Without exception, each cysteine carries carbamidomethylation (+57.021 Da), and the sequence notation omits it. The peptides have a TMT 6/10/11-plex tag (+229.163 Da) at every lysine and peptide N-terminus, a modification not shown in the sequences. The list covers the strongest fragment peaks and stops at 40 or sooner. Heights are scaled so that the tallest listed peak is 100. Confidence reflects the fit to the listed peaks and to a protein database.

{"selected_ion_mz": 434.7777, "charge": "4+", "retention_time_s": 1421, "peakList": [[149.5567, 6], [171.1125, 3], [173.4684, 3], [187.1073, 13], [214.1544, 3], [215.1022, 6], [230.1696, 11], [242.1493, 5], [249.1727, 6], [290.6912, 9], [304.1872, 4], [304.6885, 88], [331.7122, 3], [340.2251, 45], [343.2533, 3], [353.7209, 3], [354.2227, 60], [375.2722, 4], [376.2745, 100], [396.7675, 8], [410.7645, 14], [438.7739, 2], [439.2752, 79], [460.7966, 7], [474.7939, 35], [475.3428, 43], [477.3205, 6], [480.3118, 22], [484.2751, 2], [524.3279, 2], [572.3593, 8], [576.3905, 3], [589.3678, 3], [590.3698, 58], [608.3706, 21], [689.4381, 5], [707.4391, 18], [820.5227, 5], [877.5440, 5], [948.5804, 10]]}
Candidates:
1) IHQVIGAVVDVK: 90%
Formula: C74[13C]8H140N18[15N]2O20
Matched intensity: 84%
Bond coverage: 11 of 11
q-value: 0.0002
Protein match: ATP synthase subunit beta (CTHT_0006240, G0RYC9)
Residues: 55-66
Neutral mass: 1735.082 Da
Order taken from the database: none
Explained peaks: 376.2745: y1, 304.6885: b3(2+), 439.2752: b6(2+), 354.2227: b4(2+), 590.3698: y3, 475.3428: y2, 474.7939: b7(2+), 480.3118: b2, 608.3706: b3, 707.4391: b4, 410.7645: b5(2+), 187.1073: int(VD-28), 230.1696: cleaved tag, 948.5804: b7, 572.3593: y3-18, 215.1022: int(VD), 242.1493: int(IGA), 820.5227: b5, 877.5440: b6, 689.4381: y4, 343.2533: b1, 171.1125: int(IG), 524.3279: b8(2+)

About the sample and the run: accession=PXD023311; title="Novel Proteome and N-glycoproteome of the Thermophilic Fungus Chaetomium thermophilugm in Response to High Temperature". The sample was sourced from Thermochaetoides thermophila. Sample details: strain: CGMCC 3.17990; material: mycelium; medium: CCM medium; time: 3 days growth; temperature: 30, 50 and 55 °C mixed in one TMT set; fraction: 3. Proteolysis: trypsin. Acquisition details: instrument Q Exactive Plus, fragmentation HCD.